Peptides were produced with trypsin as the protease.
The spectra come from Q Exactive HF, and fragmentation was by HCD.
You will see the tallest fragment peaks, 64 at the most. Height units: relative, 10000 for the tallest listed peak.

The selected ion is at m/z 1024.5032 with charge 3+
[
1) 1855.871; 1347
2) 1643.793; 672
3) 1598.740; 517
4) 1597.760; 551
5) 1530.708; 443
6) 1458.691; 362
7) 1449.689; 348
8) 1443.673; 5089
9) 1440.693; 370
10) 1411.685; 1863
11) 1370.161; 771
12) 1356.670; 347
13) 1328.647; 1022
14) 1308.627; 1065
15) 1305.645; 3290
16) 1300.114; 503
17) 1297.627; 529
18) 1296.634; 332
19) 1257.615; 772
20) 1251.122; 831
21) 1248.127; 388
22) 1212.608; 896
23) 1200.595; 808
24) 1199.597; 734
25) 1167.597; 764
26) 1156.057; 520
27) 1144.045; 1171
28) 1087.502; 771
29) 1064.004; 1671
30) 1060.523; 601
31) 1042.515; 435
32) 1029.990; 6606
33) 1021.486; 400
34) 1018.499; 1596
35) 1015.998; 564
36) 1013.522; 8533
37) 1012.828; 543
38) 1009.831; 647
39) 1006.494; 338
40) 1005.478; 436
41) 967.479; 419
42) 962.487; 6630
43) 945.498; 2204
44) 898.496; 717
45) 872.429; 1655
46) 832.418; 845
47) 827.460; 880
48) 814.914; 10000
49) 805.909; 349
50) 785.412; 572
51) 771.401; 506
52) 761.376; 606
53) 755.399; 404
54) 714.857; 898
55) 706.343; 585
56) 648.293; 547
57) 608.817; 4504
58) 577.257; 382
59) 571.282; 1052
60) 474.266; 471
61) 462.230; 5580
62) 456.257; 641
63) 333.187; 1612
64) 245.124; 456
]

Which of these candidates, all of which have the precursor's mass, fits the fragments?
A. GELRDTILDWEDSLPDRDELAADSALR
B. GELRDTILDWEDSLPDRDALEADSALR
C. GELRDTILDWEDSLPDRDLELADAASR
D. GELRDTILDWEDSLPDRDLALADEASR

D fits best. For the b and y ions, the match counts are 26 for A, 28 for B, 29 for C and 37 for D.

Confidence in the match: 99%
Annotation: 814.914 y15++, 1013.522 b9+, 1029.990 y18++, 462.230 y4+, 1443.673 b12+, 608.817 y11++, 1305.645 b23++, 945.498 y9+, 1411.685 y13-NH3+, 1064.004 b18++, 872.429 y16++, 333.187 y3+, 1018.499 p-H2O+++, 1855.871 b16+, 1144.045 y20++, 1308.627 y23++, 571.282 b5+, 1328.647 b11+, 714.857 y13++, 1212.608 b21++, 832.418 y8+, 1251.122 y22++, 1200.595 y21++, 1087.502 y19++, 1370.161 b24++, 1199.597 b10+, 898.496 b8+, 1643.793 b14+, 456.257 b4+, 761.376 y7+, 1060.523 y10+, 706.343 y13-NH3++, 785.412 b7+, 648.293 y6+, 1156.057 b20++, 771.401 y14++, 1300.114 y23-NH3++, 245.124 y2-NH3+, 1530.708 b13+, 1042.515 y10-H2O+, 1021.486 y18-NH3++, 1248.127 b22++, 577.257 y5+, 1440.693 b26-NH3++, 805.909 y15-H2O++, 1006.494 b17++, 1296.634 b23-H2O++